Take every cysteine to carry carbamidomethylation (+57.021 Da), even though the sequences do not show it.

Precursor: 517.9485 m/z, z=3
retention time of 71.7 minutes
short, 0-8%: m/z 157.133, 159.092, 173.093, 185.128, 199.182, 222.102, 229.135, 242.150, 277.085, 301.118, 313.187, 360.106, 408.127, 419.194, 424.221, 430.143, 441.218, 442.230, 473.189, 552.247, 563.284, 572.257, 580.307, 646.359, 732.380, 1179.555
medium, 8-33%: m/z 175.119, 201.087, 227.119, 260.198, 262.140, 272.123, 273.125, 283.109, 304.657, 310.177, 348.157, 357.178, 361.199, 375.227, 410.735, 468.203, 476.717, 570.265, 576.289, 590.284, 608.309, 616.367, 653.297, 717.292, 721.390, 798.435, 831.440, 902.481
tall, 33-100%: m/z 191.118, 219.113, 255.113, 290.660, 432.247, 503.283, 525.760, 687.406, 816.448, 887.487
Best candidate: RQWHLVDDELLK, probability 0.99
Elemental formula: C70H110N20O20
Calculated monoisotopic mass: 1550.8205 Da
Explained intensity: 20%
Bonds covered: 6 of 11
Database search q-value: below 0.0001
Measured neutral mass: 1550.824 Da
Matched peaks:
immonium W 159.092
b3-H2O 2+ 227.119
y2 260.198
b4 2+ 304.657
b5 2+ 361.199
b6 2+ 410.735
b8 2+ 525.760
a4 580.307
b9 2+ 590.284
b4 608.309
b5 721.390
y6 732.380
y7 831.440
b9 1179.555

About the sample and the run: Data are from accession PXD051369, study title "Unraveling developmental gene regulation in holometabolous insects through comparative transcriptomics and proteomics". The sample was taken from Bombyx mori. Recorded for this sample: material: whole animal; time: pupa, day 3 post-pupation; stage: pupa. Cleaved with trypsin. The peptide ions were fragmented by HCD; the mass spectrometer was Orbitrap Exploris 480.